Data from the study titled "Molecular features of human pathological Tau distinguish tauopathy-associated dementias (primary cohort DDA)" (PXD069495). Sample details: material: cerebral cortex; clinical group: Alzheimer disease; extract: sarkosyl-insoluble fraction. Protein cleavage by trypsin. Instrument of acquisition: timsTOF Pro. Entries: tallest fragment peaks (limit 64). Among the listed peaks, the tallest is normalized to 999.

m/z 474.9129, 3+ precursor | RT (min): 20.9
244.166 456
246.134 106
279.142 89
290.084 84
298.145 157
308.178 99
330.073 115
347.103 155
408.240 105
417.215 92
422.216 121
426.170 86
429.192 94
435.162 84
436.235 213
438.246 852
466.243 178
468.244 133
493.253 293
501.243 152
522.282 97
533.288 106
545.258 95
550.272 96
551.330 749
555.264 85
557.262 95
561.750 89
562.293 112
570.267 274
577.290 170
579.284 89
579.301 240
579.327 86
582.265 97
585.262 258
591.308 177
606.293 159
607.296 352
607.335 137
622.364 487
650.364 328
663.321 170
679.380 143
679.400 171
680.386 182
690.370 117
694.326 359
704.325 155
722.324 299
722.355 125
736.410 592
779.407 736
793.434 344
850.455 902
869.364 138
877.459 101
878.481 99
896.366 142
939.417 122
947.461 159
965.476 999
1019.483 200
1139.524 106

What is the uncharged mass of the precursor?
1421.717 Da, calculated as (m/z − 1.00728) × 3.

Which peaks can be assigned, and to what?
y2 +PK at 244.166; y4 +GH at 438.246; y5 +L at 551.330; y6 +A at 622.364; y7 +G at 679.380; y8 +G at 736.410; y9 +G at 793.434; y10 +G at 850.455; y11 +D at 965.476; y12 +C(+71.04) at 1139.524; y12++ at 570.267; y10-NH3++ at 417.215; y11-H2O at 947.461; y12-NH3++ at 561.750; b5-H2O at 555.264; int(C(+71.04)DG) at 347.103

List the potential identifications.
VIAC(+71.04)DGGGGALGHPK
Confidence: 99%
Other contenders: none found

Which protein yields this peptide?
NADH dehydrogenase [ubiquinone] iron-sulfur protein 6, mitochondrial (NDUFS6, O75380), residues 84 to 98.

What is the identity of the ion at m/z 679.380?
The peak at m/z 679.380 is the ion y7, which here means the last 7 residues (GALGHPK), charge 1+.